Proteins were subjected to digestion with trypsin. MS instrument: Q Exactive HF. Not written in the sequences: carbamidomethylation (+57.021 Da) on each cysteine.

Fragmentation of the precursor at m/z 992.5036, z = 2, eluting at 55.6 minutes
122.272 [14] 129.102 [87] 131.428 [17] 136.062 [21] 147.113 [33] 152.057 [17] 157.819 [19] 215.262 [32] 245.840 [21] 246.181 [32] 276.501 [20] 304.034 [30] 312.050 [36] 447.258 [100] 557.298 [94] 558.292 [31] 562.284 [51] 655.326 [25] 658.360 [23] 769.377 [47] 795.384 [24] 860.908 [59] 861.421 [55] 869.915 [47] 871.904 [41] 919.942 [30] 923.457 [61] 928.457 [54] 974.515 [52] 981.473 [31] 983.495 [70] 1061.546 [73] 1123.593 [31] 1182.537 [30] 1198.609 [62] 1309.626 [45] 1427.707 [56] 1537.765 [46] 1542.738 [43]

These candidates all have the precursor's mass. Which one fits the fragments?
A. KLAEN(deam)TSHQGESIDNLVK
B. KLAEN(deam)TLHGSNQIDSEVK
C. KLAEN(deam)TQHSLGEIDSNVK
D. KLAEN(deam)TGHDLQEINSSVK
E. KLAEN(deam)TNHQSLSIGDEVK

Answer: C (KLAEN(deam)TQHSLGEIDSNVK). Matched b and y ions by option: 9 for A, 8 for B, 19 for C, 8 for D and 8 for E.

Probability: 99%
Annotated peaks:
447.258 y4
557.298 b5
129.102 y1-H2O
1061.546 y10
983.495 precursor-H2O^2+
1198.609 y11
923.457 b8
860.908 b16-H2O^2+
1427.707 y13
861.421 y8
928.457 y17^2+
974.515 y9
562.284 y5
769.377 b14^2+
869.915 b16^2+
1537.765 b14
1309.626 b12
1542.738 y14
871.904 y16^2+
147.113 y1
246.181 y2
919.942 y17-NH3^2+
655.326 b12^2+